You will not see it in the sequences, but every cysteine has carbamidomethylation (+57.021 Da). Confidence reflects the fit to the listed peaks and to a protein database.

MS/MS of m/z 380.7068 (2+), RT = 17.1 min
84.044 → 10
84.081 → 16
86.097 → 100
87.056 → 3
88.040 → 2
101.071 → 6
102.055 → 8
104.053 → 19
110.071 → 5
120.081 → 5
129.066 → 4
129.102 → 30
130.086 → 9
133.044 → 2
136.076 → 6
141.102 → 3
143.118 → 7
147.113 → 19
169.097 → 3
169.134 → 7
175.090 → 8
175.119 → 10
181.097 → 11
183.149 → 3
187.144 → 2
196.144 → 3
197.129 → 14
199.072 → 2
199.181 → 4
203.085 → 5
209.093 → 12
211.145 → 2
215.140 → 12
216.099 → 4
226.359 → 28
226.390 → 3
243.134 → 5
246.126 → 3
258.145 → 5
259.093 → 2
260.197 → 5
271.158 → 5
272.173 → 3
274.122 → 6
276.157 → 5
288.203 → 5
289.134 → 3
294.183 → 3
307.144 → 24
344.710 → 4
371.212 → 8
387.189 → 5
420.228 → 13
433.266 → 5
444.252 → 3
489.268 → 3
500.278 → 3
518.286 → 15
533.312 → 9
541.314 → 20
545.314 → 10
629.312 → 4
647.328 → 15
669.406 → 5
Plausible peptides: {"TNPIGMK": 0.70}
Neutral mass: 759.399 Da
Peak labels:
- K-NH3 immonium, 84.081
- L/I immonium, 86.097
- N immonium, 87.056
- M immonium, 104.053
- y1-H2O, 129.102
- y1-NH3, 130.086
- y1, 147.113
- b2-NH3, 199.072
- b2, 216.099
- y5, 545.314

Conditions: Species: Homo sapiens. The study tests whether a molecular glue-based PROTAC (CV2a), linking a 14-3-3/ERα stabilizer to a VHL ligand, stabilizes the 14-3-3/ERα complex in cells. MCF7 cells were treated with vehicle (DMSO) or 10 µM CV2a for 6 or 24 h, and endogenous 14-3-3 was immunoprecipitated and its interactors were profiled by label-free LC-MS/MS. Proteins were subjected to digestion with trypsin. Acquisition: HCD on Orbitrap Exploris 480.